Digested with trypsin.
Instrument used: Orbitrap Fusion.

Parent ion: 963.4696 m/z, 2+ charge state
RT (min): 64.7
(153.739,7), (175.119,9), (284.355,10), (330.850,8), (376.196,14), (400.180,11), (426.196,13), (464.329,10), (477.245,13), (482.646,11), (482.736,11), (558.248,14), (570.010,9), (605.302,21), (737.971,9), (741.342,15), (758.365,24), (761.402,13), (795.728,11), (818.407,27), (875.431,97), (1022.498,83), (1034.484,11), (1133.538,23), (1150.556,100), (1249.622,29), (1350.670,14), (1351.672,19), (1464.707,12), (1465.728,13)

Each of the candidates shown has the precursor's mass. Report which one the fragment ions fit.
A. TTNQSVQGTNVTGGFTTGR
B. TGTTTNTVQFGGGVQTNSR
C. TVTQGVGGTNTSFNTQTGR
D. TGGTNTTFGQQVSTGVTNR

Best fit: B
Matched b and y ions by option: 1 for A, 12 for B, 1 for C and 1 for D.

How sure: 99%
Assignments: 175.119 (y1) | 376.196 (y3) | 477.245 (y4) | 558.248 (b6-H2O) | 605.302 (y5) | 758.365 (b8-H2O) | 761.402 (y7) | 818.407 (y8) | 875.431 (y9) | 1022.498 (y10) | 1034.484 (b10-NH3) | 1133.538 (y11-NH3) | 1150.556 (y11) | 1249.622 (y12) | 1350.670 (y13) | 1351.672 (y13 M+1) | 1464.707 (y14)